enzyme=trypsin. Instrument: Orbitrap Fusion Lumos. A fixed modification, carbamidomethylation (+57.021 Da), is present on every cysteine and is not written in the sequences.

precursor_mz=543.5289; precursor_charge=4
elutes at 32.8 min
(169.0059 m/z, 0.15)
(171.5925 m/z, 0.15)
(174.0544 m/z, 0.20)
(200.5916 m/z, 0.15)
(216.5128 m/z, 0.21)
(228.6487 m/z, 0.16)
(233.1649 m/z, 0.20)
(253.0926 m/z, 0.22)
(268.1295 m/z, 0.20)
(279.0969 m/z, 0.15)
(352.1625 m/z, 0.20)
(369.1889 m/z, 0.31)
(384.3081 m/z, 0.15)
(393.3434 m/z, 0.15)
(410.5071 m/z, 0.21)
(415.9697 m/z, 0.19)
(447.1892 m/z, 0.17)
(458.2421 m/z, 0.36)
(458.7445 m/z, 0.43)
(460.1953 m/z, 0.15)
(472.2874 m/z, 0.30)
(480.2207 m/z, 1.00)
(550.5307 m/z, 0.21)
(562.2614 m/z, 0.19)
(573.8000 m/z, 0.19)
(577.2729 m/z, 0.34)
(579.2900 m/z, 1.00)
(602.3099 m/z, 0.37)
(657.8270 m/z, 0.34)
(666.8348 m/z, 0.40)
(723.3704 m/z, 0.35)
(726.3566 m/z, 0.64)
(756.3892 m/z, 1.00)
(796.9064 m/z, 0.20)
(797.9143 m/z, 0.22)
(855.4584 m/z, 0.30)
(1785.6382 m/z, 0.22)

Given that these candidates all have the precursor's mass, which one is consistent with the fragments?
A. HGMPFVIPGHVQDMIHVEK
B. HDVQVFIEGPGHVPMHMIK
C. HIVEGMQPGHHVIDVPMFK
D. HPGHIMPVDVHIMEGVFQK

B; HDVQVFIEGPGHVPMHMIK.

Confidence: very high
Peak assignments:
253.0926  b2
352.1625  b3
480.2207  b4
562.2614  b5-NH3
573.8000  y10^2+
579.2900  b5
602.3099  y11^2+
657.8270  y12-H2O^2+
666.8348  y12^2+
723.3704  y13^2+
726.3566  b6
756.3892  y6
796.9064  y14^2+
855.4584  y7